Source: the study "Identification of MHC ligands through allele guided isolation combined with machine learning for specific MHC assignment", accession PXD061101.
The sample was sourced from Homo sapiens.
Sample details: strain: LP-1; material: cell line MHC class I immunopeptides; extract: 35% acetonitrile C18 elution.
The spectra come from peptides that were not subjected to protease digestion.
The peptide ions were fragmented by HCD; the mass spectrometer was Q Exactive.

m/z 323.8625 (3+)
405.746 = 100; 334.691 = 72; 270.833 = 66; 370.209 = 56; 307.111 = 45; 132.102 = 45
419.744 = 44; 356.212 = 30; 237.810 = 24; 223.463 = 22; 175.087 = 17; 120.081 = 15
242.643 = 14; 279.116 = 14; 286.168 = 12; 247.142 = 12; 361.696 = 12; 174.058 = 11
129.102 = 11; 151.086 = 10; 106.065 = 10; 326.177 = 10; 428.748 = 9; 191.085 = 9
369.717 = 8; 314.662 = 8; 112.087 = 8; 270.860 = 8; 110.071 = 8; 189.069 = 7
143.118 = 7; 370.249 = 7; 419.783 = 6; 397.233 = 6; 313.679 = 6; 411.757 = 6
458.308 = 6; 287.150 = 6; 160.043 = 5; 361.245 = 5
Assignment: FRAHRAVL (confidence 99%)
Elemental formula: C44H72N16O9 | Calculated monoisotopic mass: 968.5668 Da | Explained intensity: 38% | Cleavages seen: 5 of 7 | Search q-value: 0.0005 | Neutral mass: 968.566 Da | Residues the ladder does not order: R2-H4
Marked peaks:
405.746 = 100 (none); 334.691 = 72 (b5^2+); 270.833 = 66 (none); 370.209 = 56 (b6^2+); 307.111 = 45 (none); 132.102 = 45 (y1)
419.744 = 44 (b7^2+); 356.212 = 30 (none); 237.810 = 24 (none); 223.463 = 22 (none); 175.087 = 17 (none); 120.081 = 15 (imm(F))
242.643 = 14 (none); 279.116 = 14 (none); 286.168 = 12 (b2-H2O); 247.142 = 12 (none); 361.696 = 12 (b6-NH3^2+); 174.058 = 11 (none)
129.102 = 11 (none); 151.086 = 10 (none); 106.065 = 10 (none); 326.177 = 10 (b5-NH3^2+); 428.748 = 9 (none); 191.085 = 9 (none)
369.717 = 8 (none); 314.662 = 8 (none); 112.087 = 8 (imm(R-NH3)); 270.860 = 8 (none); 110.071 = 8 (imm(H)); 189.069 = 7 (none)
143.118 = 7 (none); 370.249 = 7 (none); 419.783 = 6 (none); 397.233 = 6 (none); 313.679 = 6 (none); 411.757 = 6 (y7^2+)
458.308 = 6 (y4); 287.150 = 6 (b2-NH3); 160.043 = 5 (none); 361.245 = 5 (none)